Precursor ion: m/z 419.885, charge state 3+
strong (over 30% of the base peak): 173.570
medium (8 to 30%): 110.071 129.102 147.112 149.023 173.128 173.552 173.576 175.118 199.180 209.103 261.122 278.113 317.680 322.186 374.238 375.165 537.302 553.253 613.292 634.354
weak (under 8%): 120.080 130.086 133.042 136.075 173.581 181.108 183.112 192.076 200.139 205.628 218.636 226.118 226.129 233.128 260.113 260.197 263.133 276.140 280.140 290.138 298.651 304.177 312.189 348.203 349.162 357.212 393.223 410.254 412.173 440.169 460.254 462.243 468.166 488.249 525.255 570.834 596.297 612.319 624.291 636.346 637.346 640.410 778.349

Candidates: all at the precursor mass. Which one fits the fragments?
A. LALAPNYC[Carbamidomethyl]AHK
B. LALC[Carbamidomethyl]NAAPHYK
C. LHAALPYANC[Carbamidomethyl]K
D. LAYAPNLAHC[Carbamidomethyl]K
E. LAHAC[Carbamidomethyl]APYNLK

Choice E (LAHAC[Carbamidomethyl]APYNLK).

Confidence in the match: 99%
Interpreted peaks: 147.112 -> y1, 260.197 -> y2, 374.238 -> y3, 537.302 -> y4, 634.354 -> y5, 317.680 -> y5^2, 322.186 -> b3, 393.223 -> b4, 553.253 -> b5, 624.291 -> b6, 129.102 -> y1-H2O, 130.086 -> y1-NH3, 357.212 -> y3-NH3, 304.177 -> b3-H2O, 525.255 -> a5, 596.297 -> a6, 280.140 -> internal-AHA, 375.165 -> internal-PYN, 440.169 -> internal-AHAC[Carbamidomethyl], 488.249 -> internal-PYNL, 110.071 -> imm H, 133.042 -> imm C(cam), 136.075 -> imm Y